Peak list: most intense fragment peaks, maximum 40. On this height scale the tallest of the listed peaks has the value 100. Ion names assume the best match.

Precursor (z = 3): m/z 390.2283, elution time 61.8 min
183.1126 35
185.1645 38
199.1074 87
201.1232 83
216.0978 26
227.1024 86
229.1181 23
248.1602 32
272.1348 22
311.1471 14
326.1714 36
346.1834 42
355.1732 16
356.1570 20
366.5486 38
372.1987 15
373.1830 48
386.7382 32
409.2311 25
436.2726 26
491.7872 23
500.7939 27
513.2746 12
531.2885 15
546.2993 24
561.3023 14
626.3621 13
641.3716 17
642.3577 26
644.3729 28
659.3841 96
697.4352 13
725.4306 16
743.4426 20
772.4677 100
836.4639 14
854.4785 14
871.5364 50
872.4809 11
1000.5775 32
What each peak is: [(546.2993, "y4"), (659.3841, "y5 +L"), (772.4677, "y6 +I"), (386.7382, "y6 2+"), (871.5364, "y7 +V"), (436.2726, "y7 2+"), (1000.5775, "y8 +E"), (500.7939, "y8 2+"), (366.5486, "y9 3+ +P"), (641.3716, "y5-H2O"), (642.3577, "y5-NH3"), (491.7872, "y8-H2O 2+"), (326.1714, "int PEV"), (513.2746, "int LRNE")]
Proposed peptide: APEVILRNEK
Posterior probability: 99%
Next best: none found
Calculated monoisotopic mass: 1167.6612 Da | Intensity explained: 41% | Bonds covered: 6 of 9 | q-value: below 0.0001 | Source protein: DNA-directed RNA polymerase subunit beta' (rpoC, Q8KG14) | Position in protein: 325-334 | Protein's organism: Chlorobaculum tepidum | Precursor neutral mass: 1167.663 Da

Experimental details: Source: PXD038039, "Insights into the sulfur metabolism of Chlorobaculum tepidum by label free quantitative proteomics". The sample was prepared from Chlorobaculum tepidum TLS. Recorded for this sample: material: whole cell lysate; time: 40 hours post incubation. The digest was prepared with trypsin. Spectra were acquired by HCD fragmentation.